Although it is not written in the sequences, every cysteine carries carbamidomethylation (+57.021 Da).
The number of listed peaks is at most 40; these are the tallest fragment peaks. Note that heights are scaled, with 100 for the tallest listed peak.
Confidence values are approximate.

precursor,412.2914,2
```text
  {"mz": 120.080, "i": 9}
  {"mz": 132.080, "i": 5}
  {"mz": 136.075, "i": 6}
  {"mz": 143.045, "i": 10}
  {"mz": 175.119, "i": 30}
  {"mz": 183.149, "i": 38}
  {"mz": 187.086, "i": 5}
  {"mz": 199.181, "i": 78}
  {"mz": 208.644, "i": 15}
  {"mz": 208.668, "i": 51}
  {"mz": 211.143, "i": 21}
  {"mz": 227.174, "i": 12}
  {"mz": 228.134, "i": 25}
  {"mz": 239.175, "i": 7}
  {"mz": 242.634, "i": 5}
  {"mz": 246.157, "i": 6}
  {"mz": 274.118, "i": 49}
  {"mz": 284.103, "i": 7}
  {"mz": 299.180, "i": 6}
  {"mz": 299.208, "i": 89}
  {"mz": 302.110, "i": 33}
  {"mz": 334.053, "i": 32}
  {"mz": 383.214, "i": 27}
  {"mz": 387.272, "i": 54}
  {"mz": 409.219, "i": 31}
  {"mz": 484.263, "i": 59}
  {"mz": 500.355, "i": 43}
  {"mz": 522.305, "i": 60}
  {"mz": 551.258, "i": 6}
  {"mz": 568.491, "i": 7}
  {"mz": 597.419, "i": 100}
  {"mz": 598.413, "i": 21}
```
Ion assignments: 175.119 [y1] | 387.272 [y3] | 500.355 [y4] | 299.208 [y5²⁺] | 227.174 [b2] | 199.181 [a2] | 183.149 [internal LP-CO] | 211.143 [internal LP]
Candidate peptides:
#1 LLPLIVR - 95%
Elemental formula: C40H74N10O8; Monoisotopic mass: 822.5691 Da; Intensity explained: 38%; Bond coverage: 4 of 6; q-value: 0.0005; Precursor neutral mass: 822.568 Da; Residues the ladder does not order: I5-V6

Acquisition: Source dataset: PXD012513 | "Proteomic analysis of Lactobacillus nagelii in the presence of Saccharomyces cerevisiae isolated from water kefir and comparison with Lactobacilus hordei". Sample details: organism: Liquorilactobacillus hordei; strain: TMW 1.1822; material: whole culture cells; treatment: none (single culture); time: 10 hour; medium: water kefir medium. The proteins underwent trypsin digestion. Fragmentation: HCD; instrument: Q Exactive HF.